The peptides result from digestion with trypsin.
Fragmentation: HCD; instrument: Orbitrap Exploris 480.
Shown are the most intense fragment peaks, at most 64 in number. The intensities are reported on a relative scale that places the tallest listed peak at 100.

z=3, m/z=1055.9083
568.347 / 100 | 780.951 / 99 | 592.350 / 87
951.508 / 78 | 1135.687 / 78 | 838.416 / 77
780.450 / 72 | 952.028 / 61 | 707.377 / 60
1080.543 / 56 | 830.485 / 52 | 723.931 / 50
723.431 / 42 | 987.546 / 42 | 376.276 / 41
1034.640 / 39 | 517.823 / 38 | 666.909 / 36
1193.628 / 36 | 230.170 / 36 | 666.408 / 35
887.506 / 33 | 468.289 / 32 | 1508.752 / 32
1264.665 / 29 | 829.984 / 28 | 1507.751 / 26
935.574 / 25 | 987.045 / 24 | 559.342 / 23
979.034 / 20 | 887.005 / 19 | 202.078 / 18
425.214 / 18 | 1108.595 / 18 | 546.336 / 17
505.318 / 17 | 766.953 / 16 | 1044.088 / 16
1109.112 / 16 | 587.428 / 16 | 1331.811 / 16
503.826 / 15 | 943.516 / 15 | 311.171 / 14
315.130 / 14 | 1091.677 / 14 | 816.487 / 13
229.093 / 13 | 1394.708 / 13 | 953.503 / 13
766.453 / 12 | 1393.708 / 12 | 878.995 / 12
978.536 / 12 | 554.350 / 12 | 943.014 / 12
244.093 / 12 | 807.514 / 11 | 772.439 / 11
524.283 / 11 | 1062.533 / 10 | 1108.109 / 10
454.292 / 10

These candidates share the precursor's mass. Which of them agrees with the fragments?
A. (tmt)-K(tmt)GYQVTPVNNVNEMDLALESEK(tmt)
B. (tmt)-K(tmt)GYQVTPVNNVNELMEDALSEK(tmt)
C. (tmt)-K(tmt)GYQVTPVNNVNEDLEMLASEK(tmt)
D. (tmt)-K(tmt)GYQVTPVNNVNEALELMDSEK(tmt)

Option D.

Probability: 0.99
Peak labels: 229.093: int. NN, 230.170: whole tag, 244.093: int. NE, 311.171: int. PVN, 315.130: int. NEA, 376.276: y1+, 425.214: int. PVNN, 468.289: b4++, 505.318: y2+, 517.823: b5++, 524.283: int. PVNNV, 559.342: b6-H2O++, 568.347: b6++, 587.428: b1+, 592.350: y3+, 666.408: b8++, 666.909: b8++ M+1, 707.377: y4+, 723.431: b9++, 723.931: b9++ M+1, 780.450: b10++, 780.951: b10++ M+1, 807.514: b3+, 829.984: b11++, 830.485: b11++ M+1, 838.416: y5+, 887.005: b12++, 887.506: b12++ M+1, 935.574: b4+, 943.014: b13-NH3++, 943.516: b13-NH3++ M+1, 951.508: y6+, 978.536: b14-NH3++, 979.034: b14-NH3++ M+1, 987.045: b14++, 987.546: b14++ M+1, 1034.640: b5+, 1062.533: y7-H2O+, 1080.543: y7+, 1108.109: b16++, 1135.687: b6+, 1193.628: y8+, 1264.665: y9+, 1331.811: b8+, 1393.708: y10+, 1394.708: y10+ M+1, 1507.751: y11+, 1508.752: y11+ M+1